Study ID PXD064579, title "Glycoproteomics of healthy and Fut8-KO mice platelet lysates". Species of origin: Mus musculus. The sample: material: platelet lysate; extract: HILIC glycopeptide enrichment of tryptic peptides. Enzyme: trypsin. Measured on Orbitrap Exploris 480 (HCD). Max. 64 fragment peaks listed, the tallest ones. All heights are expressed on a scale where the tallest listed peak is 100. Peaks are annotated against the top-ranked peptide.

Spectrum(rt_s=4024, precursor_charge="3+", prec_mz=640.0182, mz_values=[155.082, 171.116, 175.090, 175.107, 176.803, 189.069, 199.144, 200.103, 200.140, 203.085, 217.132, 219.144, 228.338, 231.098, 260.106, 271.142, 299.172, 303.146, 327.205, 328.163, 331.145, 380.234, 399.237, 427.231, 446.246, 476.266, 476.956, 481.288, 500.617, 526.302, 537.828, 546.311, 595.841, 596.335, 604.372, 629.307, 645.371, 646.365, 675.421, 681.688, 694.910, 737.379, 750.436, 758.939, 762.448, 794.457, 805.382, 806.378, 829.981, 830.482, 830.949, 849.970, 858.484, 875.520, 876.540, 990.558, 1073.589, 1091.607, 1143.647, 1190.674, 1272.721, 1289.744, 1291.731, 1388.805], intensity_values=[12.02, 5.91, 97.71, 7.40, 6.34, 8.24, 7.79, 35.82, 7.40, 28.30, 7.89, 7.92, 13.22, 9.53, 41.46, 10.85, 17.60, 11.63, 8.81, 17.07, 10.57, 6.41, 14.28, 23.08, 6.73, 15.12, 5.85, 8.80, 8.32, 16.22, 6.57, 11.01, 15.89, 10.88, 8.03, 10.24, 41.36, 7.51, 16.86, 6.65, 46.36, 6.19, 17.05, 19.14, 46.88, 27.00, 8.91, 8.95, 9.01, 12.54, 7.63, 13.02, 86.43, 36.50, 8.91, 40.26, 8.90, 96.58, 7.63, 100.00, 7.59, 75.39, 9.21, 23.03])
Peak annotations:
* 604.372 = y5
* 675.421 = y6
* 762.448 = y7
* 990.558 = y9
* 1091.607 = y10
* 546.311 = y10++
* 1190.674 = y11
* 595.841 = y11++
* 1289.744 = y12
* 645.371 = y12++
* 1388.805 = y13
* 694.910 = y13++
* 758.939 = y14++
* 794.457 = y15++
* 829.981 = y16++
* 858.484 = y17++
* 203.085 = b2
* 260.106 = b3
* 331.145 = b4
* 629.307 = b7
* 1073.589 = y10-H2O
* 1272.721 = y12-NH3
* 849.970 = y17-NH3++
* 175.090 = a2
* 303.146 = a4
* 189.069 = MG internal
* 199.144 = VV internal
* 200.103 = AQ internal
* 271.142 = AAQ internal
* 299.172 = AQV internal
* 327.205 = QVV internal
* 328.163 = GAAQ internal
* 830.482 = y16++ M+1
Ranking: {"AMGAAQVVVTDLSASRLTK": "very strong"}
Modified residues: none; Molecular formula: C81H144N24O27S; Precursor mass error: -1.3 ppm; Share of listed intensity explained: 76%; From protein: Sorbitol dehydrogenase (Sord, Q64442); Species: Mus musculus